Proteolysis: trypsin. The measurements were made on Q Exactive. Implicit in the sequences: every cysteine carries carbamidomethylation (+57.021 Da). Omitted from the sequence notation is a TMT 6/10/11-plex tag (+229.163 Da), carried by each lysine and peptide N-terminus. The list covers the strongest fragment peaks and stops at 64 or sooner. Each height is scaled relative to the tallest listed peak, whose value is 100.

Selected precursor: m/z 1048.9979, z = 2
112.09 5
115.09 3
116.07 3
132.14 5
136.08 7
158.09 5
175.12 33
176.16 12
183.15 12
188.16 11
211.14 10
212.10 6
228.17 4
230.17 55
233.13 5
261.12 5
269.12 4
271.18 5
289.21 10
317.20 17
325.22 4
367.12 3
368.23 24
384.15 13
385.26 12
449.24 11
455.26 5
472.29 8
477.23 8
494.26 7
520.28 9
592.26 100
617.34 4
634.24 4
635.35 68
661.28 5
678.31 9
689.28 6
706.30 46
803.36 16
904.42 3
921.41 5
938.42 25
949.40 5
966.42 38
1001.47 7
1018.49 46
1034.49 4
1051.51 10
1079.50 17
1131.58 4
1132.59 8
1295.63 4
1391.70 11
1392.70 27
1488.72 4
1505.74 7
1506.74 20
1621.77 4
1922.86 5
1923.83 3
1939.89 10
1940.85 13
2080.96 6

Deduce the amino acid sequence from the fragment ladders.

The 2+ precursor ion, m/z 1048.9979, has neutral mass 2095.981 Da.

y ladder, starting at 19.018 for water plus a proton, read from the C-terminus:
y1 175.12: +156.10 = R
y3 385.26: +210.14 = a gap that could be L/I + P
y4 472.29: +87.03 = S
y5 635.35: +163.06 = Y
y 1018.49: +383.14 = residues not identified by this step
y 1131.58: +113.09 = L/I
y 1391.70: +260.12 = a gap that could be L/I + M(+15.99), or P + Y
y 1505.74: +114.04 = N
Spacing between the final y ion and MH+: 591.25 = residues not identified by this step

b ions read from the N-terminal end; the starting point is a proton (1.007):
b1 317.20: +316.19 = S with the terminal +229.16
b2 477.23: +160.03 = C(+57.02)
b3 592.26: +115.03 = D
b4 706.30: +114.04 = N
b5 803.36: +97.06 = P
b6 966.42: +163.06 = Y
b7 1079.50: +113.08 = L/I

That gives SCDNPYL[383.14 Da]YS[210.14 Da]R; these steps do not settle the rest. L = Leu or Ile.

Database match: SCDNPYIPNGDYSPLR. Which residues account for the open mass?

383.14: PNGD, 383.144 by calculation
210.14: PL, 210.137 by calculation
Peptide mass: 2095.984 Da (calculated).

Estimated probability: 0.99
Fragment assignments:
mz,ion
112.09,immonium R-17
136.08,immonium Y
158.09,y1-17
175.12,y1
183.15,int IP-28
211.14,int IP
212.10,int NP
230.17,cleaved tag
233.13,int PY-28
261.12,int PY
269.12,int PNG
271.18,y2-17
289.21,a1
317.20,b1
368.23,y3-17
384.15,int PNGD
385.26,y3
449.24,a2
455.26,y4-17
472.29,y4
477.23,b2
592.26,b3
617.34,y5-18
634.24,int PNGDYS
635.35,y5
678.31,a4
689.28,b4-17
706.30,b4
803.36,b5
904.42,y8-17
938.42,a6
949.40,b6-17
966.42,b6
1001.47,y9-17
1018.49,y9
1051.51,a7
1079.50,b7
1131.58,y10
1391.70,y12
1488.72,y13-17
1505.74,y13